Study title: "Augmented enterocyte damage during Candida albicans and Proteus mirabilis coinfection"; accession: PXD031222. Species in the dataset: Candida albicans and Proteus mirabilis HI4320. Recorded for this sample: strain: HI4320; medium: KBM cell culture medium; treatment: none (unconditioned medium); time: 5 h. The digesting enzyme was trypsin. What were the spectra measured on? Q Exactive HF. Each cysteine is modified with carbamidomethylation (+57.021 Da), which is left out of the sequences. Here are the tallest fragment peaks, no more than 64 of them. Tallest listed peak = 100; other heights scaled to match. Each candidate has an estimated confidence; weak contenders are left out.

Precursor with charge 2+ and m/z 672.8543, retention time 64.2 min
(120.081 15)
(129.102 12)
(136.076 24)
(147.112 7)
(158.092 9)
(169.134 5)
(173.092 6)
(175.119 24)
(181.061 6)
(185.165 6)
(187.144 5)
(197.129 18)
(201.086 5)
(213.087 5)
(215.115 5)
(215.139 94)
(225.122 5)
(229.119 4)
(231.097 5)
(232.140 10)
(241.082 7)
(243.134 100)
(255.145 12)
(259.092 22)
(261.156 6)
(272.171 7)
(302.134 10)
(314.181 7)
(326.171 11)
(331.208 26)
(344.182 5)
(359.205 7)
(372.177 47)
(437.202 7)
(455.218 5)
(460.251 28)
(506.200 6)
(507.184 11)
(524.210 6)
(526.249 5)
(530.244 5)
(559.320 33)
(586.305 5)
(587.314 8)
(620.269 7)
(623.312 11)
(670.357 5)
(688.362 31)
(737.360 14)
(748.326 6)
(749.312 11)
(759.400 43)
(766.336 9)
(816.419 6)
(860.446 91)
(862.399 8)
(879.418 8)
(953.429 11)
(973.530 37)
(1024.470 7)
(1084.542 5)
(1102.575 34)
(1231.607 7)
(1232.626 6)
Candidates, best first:
  IEEITAEVEVGR (99%)
Intensity explained: 70%
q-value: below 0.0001
Protein match: Polyribonucleotide nucleotidyltransferase (pnp, B4F2C3)
Protein positions: 612-623
Taxon: Proteus mirabilis
Order not fixed by the main ion series: none
Peak annotations: 158.092 is y1-NH3 | 173.092 is int. TA | 175.119 is y1 | 201.086 is int. AE | 215.115 is y2-NH3 | 215.139 is a2 | 225.122 is b2-H2O | 229.119 is int. EV | 231.097 is int. EE-CO | 232.140 is y2 | 241.082 is int. EE-H2O | 243.134 is b2 | 259.092 is int. EE | 302.134 is int. TAE | 314.181 is y3-NH3 | 331.208 is y3 | 344.182 is a3 | 372.177 is b3 | 460.251 is y4 | 559.320 is y5 | 586.305 is b5 | 670.357 is y6-H2O | 688.362 is y6 | 759.400 is y7 | 860.446 is y8 | 973.530 is y9 | 1102.575 is y10 | 1231.607 is y11
Apparently also in the isolation window: QEEHIELIASENYTSPR [z=3] - 272.171 is y2 | 359.205 is y3 | 524.210 is b4 | 623.312 is y5 | 737.360 is y6 | 766.336 is b6 | 879.418 is b7 | 953.429 is y8 | 1024.470 is y9